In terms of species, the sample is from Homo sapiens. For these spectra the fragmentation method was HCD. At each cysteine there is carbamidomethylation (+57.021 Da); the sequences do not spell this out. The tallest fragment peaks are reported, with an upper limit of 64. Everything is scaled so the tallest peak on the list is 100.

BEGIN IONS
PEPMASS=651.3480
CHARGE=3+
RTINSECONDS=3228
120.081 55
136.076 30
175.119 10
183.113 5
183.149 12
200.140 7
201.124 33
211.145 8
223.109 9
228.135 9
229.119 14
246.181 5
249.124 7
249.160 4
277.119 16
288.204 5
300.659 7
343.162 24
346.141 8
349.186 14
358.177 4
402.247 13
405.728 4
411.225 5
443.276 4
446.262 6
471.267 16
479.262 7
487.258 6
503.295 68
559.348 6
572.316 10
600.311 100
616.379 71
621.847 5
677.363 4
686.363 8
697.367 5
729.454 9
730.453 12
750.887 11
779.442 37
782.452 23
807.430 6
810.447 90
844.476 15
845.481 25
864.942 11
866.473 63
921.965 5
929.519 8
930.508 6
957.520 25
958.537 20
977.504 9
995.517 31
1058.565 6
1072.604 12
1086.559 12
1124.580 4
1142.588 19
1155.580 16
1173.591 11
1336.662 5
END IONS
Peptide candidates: {"RSNLEPLFESYITNLR": "secure"}
Modifications: none | Chemical formula: C87H138N24O27 | Precursor error: +3.0 ppm | Cleavages seen: 12 of 15 | Protein match: Keratin, type II cuticular Hb4 (KRT84, Q9NSB2) | Position in protein: 207-222
Peak annotations: {"imm(F)": 120.081, "imm(Y)": 136.076, "y1": 175.119, "internal PL-CO": 183.149, "internal NL-CO": 200.140, "internal PL": 211.145, "internal NL": 228.135, "internal FE-CO": 249.124, "internal FE": 277.119, "y2": 288.204, "b5(2+)": 300.659, "b6(2+)": 349.186, "y3": 402.247, "b7(2+)": 405.728, "a4": 443.276, "b4": 471.267, "b8(2+)": 479.262, "internal EPLF": 487.258, "y4": 503.295, "a5": 572.316, "b5": 600.311, "y5": 616.379, "b6": 697.367, "y6": 779.442, "a7": 782.452, "b7": 810.447, "y7": 866.473, "a8": 929.519, "b8": 957.520, "y8-H2O": 977.504, "y8": 995.517, "a9": 1058.565, "b9": 1086.559, "y9-H2O": 1124.580, "y9": 1142.588, "b10-H2O": 1155.580, "b10": 1173.591, "b11": 1336.662}
Likely co-fragmented peptide: DLNLDGIIAEVK, charge 2, m/z 650.36; its peaks: b2 229.119, y2 246.181, b3 343.162, y4 446.262, y5 559.348, y7 729.454, y8 844.476